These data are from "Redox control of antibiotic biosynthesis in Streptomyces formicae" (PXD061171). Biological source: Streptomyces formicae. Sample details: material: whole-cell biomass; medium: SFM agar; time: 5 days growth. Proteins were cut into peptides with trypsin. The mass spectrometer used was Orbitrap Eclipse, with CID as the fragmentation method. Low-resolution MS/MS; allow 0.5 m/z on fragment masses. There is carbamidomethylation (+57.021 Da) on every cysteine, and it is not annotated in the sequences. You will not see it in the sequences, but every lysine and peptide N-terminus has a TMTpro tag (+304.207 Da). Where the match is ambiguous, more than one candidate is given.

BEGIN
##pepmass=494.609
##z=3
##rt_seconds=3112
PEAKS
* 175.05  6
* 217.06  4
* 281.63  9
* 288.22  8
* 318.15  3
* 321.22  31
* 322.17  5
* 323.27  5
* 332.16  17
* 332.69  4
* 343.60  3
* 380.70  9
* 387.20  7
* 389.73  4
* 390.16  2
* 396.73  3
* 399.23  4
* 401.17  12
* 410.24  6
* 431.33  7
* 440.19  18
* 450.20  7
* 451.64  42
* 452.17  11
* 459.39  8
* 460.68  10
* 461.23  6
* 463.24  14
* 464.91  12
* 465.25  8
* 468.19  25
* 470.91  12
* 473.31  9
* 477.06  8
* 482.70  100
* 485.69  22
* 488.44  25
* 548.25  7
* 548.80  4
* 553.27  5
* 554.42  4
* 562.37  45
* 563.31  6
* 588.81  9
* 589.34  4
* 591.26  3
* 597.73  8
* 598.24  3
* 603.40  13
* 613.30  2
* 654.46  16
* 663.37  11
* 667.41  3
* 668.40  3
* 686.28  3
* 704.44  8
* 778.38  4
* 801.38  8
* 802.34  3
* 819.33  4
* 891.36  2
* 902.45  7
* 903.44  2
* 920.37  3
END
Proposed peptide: SAVTDTDTVIR
Confidence: very high, 99%
Other candidates: none close
Modifications: only the fixed ones
Molecular formula: C56[13C]7H109N15[15N]2O23
Matched intensity: 38%
Bonds covered: 9 of 10
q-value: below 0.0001
From protein: Tryptophan--tRNA ligase (trpS, A0A291QEG7)
Protein positions: 226-236
Protein's organism: Streptomyces formicae
Precursor neutral mass: 1480.805 Da
Order not fixed by the main ion series: S1-A2
Annotated peaks: b3 562.37, y4 488.44, b6++ 440.19, b10++ 654.46, b2 463.24, y5 603.40, b4 663.37, y8++ 460.68, b9-H2O++ 588.81, b5-H2O++ 380.70, y7-H2O 801.38, y2 288.22, b9++ 597.73, y6 704.44, b8++ 548.25, y8-H2O 902.45, y3 387.20, y7++ 410.24, b3 M+1 563.31, y1 175.05, b5++ 389.73, b5 778.38, y7-H2O M+1 802.34